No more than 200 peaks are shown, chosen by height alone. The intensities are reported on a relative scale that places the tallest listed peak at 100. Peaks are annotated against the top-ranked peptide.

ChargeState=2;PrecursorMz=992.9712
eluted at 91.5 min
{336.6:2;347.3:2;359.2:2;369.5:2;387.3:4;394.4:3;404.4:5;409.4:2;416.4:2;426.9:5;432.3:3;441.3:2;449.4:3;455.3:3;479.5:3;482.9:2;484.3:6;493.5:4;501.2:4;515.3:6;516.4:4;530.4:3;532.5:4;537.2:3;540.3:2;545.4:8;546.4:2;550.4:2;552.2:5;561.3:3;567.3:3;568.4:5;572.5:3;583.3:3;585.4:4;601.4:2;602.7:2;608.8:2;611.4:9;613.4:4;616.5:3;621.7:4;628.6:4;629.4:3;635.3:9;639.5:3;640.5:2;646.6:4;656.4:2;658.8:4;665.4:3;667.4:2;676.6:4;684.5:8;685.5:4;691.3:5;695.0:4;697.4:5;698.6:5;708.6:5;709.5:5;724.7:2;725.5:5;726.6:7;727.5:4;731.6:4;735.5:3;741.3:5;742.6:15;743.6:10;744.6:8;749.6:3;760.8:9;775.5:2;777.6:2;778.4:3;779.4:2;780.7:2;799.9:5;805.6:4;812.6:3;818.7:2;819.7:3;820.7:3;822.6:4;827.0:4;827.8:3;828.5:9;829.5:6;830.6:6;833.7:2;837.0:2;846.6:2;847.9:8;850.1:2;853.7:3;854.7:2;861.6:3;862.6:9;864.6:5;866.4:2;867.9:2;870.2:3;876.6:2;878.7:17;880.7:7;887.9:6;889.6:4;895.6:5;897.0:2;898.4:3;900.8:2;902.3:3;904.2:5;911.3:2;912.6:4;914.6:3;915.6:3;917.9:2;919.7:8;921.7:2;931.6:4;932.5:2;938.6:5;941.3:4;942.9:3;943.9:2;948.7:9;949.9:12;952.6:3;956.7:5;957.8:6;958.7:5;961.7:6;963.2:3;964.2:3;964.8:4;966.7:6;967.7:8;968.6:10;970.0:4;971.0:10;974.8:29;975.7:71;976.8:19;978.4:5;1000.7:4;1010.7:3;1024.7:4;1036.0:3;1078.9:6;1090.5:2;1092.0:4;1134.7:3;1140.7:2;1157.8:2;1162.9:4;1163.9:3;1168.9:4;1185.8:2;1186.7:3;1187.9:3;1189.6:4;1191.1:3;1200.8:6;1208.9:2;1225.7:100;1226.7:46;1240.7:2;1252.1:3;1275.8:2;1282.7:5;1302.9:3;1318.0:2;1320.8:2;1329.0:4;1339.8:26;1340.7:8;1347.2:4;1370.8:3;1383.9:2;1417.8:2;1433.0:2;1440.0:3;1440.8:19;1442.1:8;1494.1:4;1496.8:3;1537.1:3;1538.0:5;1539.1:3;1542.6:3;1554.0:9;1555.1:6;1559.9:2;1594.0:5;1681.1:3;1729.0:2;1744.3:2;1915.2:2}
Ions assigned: 493.5 = y5, 665.4 = y6 +D(cam), 828.5 = y7 +Y, 1225.7 = y11, 1339.8 = y12 +N, 1440.8 = y13 +T, 1554.0 = y14 +L, 862.6 = y16(2+) +AV, 545.4 = b5, 646.6 = b6 +T, 760.8 = b7 +N, 1320.8 = b12, 1594.0 = b14 +D(cam)T, 628.6 = b6-H2O, 742.6 = b7-H2O, 967.7 = b9-H2O, 968.6 = b9-NH3, 1024.7 = b10-H2O, 1140.7 = b11-NH3, 404.4 = a4, 546.4 = b5 M+1, 1226.7 = y11 M+1, 1340.7 = y12 M+1, 1555.1 = y14 M+1
Likeliest peptide: FNAVLTNPQGDYD(cam)TSTGK (prob. 80%)
Neutral mass: 1983.928 Da

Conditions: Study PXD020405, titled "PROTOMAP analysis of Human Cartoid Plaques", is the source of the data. Organism: Homo sapiens. Sample conditions: material: carotid atherosclerotic plaque tissue; clinical group: carotid atherosclerosis; method: SDS-PAGE in-gel tryptic digest, label-free LC-MS/MS; fraction: gel band 19. Digestion: trypsin. How were the ions fragmented? By CID. Low-resolution MS/MS; allow 0.5 m/z on fragment masses.